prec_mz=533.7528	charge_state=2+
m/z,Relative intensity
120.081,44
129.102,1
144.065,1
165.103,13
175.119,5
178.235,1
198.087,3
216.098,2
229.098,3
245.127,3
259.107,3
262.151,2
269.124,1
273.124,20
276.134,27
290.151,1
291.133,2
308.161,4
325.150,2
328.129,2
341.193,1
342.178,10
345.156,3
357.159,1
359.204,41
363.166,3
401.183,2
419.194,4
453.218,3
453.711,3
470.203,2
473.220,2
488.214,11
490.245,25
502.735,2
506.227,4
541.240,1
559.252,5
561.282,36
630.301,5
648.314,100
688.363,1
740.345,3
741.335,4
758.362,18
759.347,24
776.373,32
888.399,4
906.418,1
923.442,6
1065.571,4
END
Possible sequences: {"(ac)-TFQSAMPSR": "almost certain"}
Modified residues: acetylation on the N-terminus; Molecular formula: C45H71N13O15S; Monoisotopic mass: 1065.4913 Da; Matched intensity: 89%; Bonds covered: 8 of 8; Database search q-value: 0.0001; Organism: Trichoplusia ni; Neutral mass: 1065.491 Da; Order not fixed by the main ion series: none
Peaks accounted for: [(648.314, "y6+"), (120.081, "imm. F"), (359.204, "y3+"), (561.282, "y5+"), (776.373, "y7+"), (276.134, "FQ internal"), (490.245, "y4+"), (759.347, "y7-NH3+"), (273.124, "b2-H2O+"), (758.362, "y7-H2O+"), (488.214, "b4-H2O+"), (342.178, "y3-NH3+"), (923.442, "y8+"), (630.301, "y6-H2O+"), (559.252, "b5-H2O+"), (175.119, "y1+"), (419.194, "b3+"), (506.227, "b4+"), (245.127, "y2-NH3+"), (453.711, "y8-NH3++"), (345.156, "FQS-H2O internal"), (453.218, "y8-H2O++"), (363.166, "FQS internal"), (198.087, "QS-H2O internal"), (401.183, "b3-H2O+"), (216.098, "QS internal"), (291.133, "b2+"), (262.151, "y2+"), (473.220, "y4-NH3+"), (144.065, "b1+"), (906.418, "y8-NH3+"), (341.193, "y3-H2O+")]

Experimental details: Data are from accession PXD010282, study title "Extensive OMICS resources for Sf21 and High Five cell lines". Organisms in this study: Spodoptera frugiperda and Trichoplusia ni. Sample details: strain: High Five; material: cells; extract: tryptic peptides, high pH reversed-phase prefractionated; method: MaxQuant Andromeda peak list, HCD FTMS. Digestion protease: trypsin. These are deconvoluted peaks, so an ion of higher charge, the precursor included, can appear at its 1+ m/z.